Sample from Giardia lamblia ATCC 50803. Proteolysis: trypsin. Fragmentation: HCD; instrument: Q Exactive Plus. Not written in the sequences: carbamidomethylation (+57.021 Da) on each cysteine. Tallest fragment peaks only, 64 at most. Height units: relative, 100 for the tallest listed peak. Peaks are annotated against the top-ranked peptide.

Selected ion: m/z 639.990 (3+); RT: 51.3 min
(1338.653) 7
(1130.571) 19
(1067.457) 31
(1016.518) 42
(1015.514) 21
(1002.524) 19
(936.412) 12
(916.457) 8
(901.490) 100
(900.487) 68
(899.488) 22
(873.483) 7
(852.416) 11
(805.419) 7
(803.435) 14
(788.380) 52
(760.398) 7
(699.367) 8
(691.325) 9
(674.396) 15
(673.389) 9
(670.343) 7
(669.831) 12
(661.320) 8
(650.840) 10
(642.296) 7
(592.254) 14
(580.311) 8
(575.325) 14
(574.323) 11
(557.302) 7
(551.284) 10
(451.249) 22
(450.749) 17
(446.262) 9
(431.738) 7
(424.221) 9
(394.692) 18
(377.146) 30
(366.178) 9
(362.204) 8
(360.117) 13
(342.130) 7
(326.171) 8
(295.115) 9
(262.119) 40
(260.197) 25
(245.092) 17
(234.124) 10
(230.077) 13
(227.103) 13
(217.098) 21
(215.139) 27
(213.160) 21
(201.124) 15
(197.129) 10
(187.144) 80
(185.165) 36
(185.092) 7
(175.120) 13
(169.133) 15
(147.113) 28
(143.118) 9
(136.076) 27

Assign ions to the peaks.
y(1) +K 147.113, y(3) +SQ 362.204, y(5) +DD 592.254, y(6) +V 691.325, y(7) +P 788.380, y(7)(2+) 394.692, y(12) 1338.653, y(12)(2+) 669.831, y(15)(2+) +LDH 852.416, b(2) +TL 215.139, b(5) +LDH 580.311, b(8) +PPV 873.483, b(9) +E 1002.524, y(12)-NH3(2+) 661.320, b(2)-H2O 197.129, a(2) 187.144, int. PVE 326.171, int. LDH 366.178, int. PPVEQ 551.284

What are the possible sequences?
TLLDHPPVEQPVDDSQK
Estimated confidence: confident
Alternatives: none close

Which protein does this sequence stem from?
Coiled-coil protein (GL50803_00113677, A0A644F1V6, Giardia intestinalis), residues 1186 to 1202.

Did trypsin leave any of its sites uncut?
It has none.